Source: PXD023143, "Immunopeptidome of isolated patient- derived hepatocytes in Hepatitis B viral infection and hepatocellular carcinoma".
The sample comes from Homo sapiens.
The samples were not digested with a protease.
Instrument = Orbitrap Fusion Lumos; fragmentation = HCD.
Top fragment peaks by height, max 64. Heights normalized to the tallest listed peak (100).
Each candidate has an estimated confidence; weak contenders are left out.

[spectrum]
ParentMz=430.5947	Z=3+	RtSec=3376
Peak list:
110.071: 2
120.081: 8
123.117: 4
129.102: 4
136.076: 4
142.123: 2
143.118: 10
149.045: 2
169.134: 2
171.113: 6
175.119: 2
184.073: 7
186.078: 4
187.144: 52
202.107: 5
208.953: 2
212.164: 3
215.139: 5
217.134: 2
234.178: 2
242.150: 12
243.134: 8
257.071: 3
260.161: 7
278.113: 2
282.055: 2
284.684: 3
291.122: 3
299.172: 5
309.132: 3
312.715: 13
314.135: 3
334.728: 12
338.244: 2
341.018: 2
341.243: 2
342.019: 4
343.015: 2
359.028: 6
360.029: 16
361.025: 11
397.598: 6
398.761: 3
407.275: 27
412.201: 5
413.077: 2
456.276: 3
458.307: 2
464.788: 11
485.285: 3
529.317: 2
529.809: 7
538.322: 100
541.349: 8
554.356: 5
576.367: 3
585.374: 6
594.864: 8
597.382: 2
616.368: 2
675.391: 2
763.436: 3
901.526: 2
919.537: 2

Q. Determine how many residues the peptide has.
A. The peptide is 11 residues long.

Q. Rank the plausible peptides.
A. TIFDAKRLIGR, confident, 99%

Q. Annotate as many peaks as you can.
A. 120.081 -> immonium F; 143.118 -> internal-IG-CO; 171.113 -> internal-IG; 175.119 -> y1; 187.144 -> a2; 215.139 -> b2; 398.761 -> y7-NH3^2; 407.275 -> y7^2; 456.276 -> y8-NH3^2; 458.307 -> y4; 464.788 -> y8^2; 529.317 -> y9-H2O^2; 529.809 -> y9-NH3^2; 538.322 -> y9^2; 594.864 -> y10^2; 597.382 -> y5-NH3

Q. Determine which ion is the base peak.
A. Peak m/z 538.322 -> y9^2: the last 9 residues (FDAKRLIGR), charge 2+.

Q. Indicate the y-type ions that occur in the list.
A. y1, y4, y7, y8, y9 and y10.

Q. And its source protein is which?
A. Heat shock-related 70 kDa protein 2 (HSPA2, P54652), residues 67 to 77.